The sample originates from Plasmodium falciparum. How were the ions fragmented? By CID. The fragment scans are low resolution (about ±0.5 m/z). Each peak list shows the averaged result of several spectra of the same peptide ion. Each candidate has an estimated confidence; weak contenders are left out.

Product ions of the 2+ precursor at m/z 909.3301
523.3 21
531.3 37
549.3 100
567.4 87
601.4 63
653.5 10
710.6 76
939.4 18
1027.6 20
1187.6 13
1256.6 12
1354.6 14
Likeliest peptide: GY(ph)YS(ph)C(cam)LDFDNLYK
Match confidence: 80%
Other possibilities: GYY(ph)S(ph)C(cam)LDFDNLYK (10%)
Fragment assignments, assuming the first:
ion	m/z
y11-H3PO4²⁺	710.6
y8	1027.6
y9	1187.6
y10-H3PO4	1256.6
y10	1354.6